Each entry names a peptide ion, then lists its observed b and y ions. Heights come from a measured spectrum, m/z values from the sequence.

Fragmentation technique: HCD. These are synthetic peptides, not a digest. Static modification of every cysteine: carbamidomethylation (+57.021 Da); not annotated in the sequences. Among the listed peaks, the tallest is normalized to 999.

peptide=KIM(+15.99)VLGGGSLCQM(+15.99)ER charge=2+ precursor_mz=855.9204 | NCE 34
175.119 582 y1
242.186 182 b2
304.162 152 y2
389.222 197 b3
488.290 166 b4
601.374 95 b5
739.286 134 y5
996.424 161 y8
1053.445 327 y9
1110.467 999 y10
1223.551 518 y11
1322.619 218 y12
1469.655 101 y13

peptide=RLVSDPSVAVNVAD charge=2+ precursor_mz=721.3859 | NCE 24
134.045 11 y1
205.082 83 y2
270.192 7 b2
304.150 75 y3
369.261 33 b3
378.206 3 b7++
418.193 104 y4
427.740 93 b8++
456.293 16 b4
463.259 546 b9++
512.793 615 b10++
517.262 38 y5
569.814 558 b11++
571.320 151 b5
588.299 49 y6
619.349 999 b12++
654.867 144 b13++
668.373 10 b6
687.367 8 y7
755.405 46 b7
854.473 250 b8
871.452 23 y9
925.510 264 b9
1024.579 253 b10
1073.511 3 y11
1138.621 198 b11
1237.690 40 b12

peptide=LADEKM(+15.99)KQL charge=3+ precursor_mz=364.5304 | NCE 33
132.102 999 y1
185.128 662 b2
260.160 508 y2
300.155 187 b3
332.197 219 y5++
388.255 472 y3
396.718 360 y6++
454.231 308 y7++
489.750 290 y8++
535.291 530 y4
663.386 497 y5
792.428 145 y6

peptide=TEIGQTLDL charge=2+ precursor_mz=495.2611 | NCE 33
132.102 999 y1
231.098 445 b2
247.129 515 y2
401.203 92 b4
630.309 166 b6
646.341 335 y6

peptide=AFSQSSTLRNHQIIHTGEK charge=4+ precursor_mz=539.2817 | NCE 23
147.113 11 y1
219.113 102 b2
306.145 15 b3
434.225 5 y4
453.225 5 b12+++
463.259 9 y8++
521.235 12 b5
545.297 16 y14+++
571.283 13 y5
574.301 54 b15+++
574.308 54 y15+++
607.983 4 b16+++
616.994 84 y16+++
646.005 999 y17+++
679.334 6 b12++
684.367 14 y6
695.027 69 y18+++
723.402 4 y12++
797.452 10 y7
817.442 5 y14++
860.948 26 b15++
860.958 26 y15++
925.510 5 y8

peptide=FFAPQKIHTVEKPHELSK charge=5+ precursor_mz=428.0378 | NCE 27
147.113 180 y1
234.145 50 y2
295.144 156 b2
355.695 74 y6++
356.201 46 y9+++
366.181 113 b3
390.554 34 b10+++
419.743 108 y7++
435.570 74 y11+++
476.266 76 b12+++
476.271 76 y4
484.264 50 y8++
515.963 87 y13+++
533.798 98 y9++
554.303 52 b14+++
584.322 134 y10++
585.327 443 b10++
591.000 999 y15+++
613.330 55 y5
614.679 87 y16+++
652.852 86 y11++
709.394 59 y12++
710.383 221 y6
773.441 107 y13++
832.472 35 b7
967.521 39 y8
1167.637 45 y10

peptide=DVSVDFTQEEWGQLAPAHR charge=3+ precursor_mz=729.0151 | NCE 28
175.119 75 y1
215.103 426 b2
240.638 26 y4++
276.156 23 y5++
302.135 287 b3
312.178 40 y2
401.203 20 b4
425.238 9 y8++
480.268 617 y4
516.230 29 b5
518.278 23 y9++
551.305 267 y5
582.799 9 y10++
647.320 43 y11++
663.298 9 b6
664.389 115 y6
711.350 80 y12++
761.873 222 y13++
764.346 6 b7
792.448 62 y7
835.408 267 y14++
849.469 202 y8
892.921 811 y15++
942.455 271 y16++
985.971 999 y17++
1035.548 139 y9
1150.490 7 b10
1164.591 82 y10
1293.633 50 y11
1522.740 8 y13

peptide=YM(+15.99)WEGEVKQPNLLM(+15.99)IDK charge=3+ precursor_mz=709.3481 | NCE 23
147.113 20 y1
262.140 28 y2
311.106 380 b2
375.224 17 y3
480.265 105 y8++
497.185 74 b3
522.259 22 y4
544.294 7 y9++
584.261 58 b9++
608.342 54 y10++
626.228 65 b4
635.343 37 y5
657.876 91 y11++
689.808 6 b11++
722.397 19 y12++
746.350 6 b12++
748.427 22 y6
750.908 272 y13++
812.292 35 b6
815.429 186 y14++
908.469 999 y15++
911.360 38 b7
959.523 205 y8
981.987 42 y16++
990.466 8 b16++
1039.455 25 b8
1087.582 25 y9
1167.514 27 b9

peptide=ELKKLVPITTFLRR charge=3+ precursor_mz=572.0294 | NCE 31
175.119 161 y1
243.134 36 b2
331.220 12 y2
346.714 12 y5++
371.229 28 b3
397.238 11 y6++
444.304 12 y3
499.324 17 b4
502.306 343 y8++
551.840 335 y9++
591.373 22 y4
608.382 926 y10++
612.408 31 b5
672.430 999 y11++
692.420 18 y5
692.434 18 b12++
711.476 21 b6
736.477 300 y12++
770.485 44 b13++
1003.605 36 y8

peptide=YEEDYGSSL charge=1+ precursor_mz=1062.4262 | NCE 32
219.134 110 y2
293.113 999 b2
306.166 50 y3
363.187 47 y4
422.156 244 b3
526.251 131 y5
537.183 623 b4
700.246 69 b5
757.268 54 b6

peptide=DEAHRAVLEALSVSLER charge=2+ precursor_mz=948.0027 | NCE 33
175.119 316 y1
245.077 59 b2
417.246 22 y3
453.173 62 b4
504.278 68 y4
511.257 33 b9++
546.775 153 b10++
603.346 60 y5
609.274 97 b5
646.833 59 b12++
680.311 20 b6
690.378 103 y6
721.920 77 y13++
790.449 67 y14++
803.462 55 y7
825.968 607 y15++
874.499 210 y8
890.489 999 y16++
1003.542 83 y9
1021.506 126 b9
1092.543 26 b10
1116.626 148 y10
1205.627 30 b11
1215.694 139 y11
1286.731 177 y12
1292.659 26 b12
1391.728 34 b13
1720.886 68 b16

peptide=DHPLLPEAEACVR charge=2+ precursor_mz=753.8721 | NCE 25
175.119 37 y1
253.093 780 b2
350.146 43 b3
463.230 197 b4
466.219 32 y8++
522.761 51 y9++
576.314 420 b5
627.829 358 y11++
696.359 110 y12++
705.335 24 y6
931.430 999 y8
1044.514 200 y9
1157.598 57 y10
1254.651 751 y11

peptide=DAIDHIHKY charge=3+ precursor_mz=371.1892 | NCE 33
182.081 514 y1
187.071 401 b2
224.121 48 y3++
280.663 56 y4++
300.155 31 b3
310.176 999 y2
349.193 728 y5++
406.706 992 y6++
447.235 943 y3
463.248 368 y7++
498.767 51 y8++
552.241 28 b5
560.319 384 y4
697.378 198 y5
812.405 310 y6